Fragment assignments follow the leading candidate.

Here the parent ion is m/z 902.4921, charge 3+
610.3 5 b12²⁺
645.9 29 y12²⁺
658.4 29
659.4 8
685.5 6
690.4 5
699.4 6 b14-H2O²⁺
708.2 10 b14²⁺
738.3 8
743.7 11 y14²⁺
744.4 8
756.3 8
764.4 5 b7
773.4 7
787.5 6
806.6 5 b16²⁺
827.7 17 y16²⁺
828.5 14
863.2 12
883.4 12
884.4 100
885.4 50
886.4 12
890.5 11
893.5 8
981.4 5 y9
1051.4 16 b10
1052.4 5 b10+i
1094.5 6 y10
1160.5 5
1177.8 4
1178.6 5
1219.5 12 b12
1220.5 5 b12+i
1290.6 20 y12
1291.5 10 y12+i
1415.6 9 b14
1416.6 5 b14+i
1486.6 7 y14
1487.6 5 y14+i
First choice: R[Label:13C(6)]PSTSQTVSTPAPVPVIESTEAIEAK[Label:2H(4)] - good
Elemental formula: C110[13C]6H191[2H]4N31O42; Monoisotopic mass: 2704.4528 Da; Cleavages seen: 6 of 25; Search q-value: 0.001

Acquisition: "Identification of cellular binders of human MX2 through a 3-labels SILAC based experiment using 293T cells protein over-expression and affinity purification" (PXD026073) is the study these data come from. The sample material stems from Homo sapiens. Experimental condition: strain: 293T; material: cell lysate; extract: streptavidin affinity purification. Cleaved with trypsin. Instrument: LTQ Orbitrap Velos. Fragment masses are of low resolution, good to about 0.5 m/z.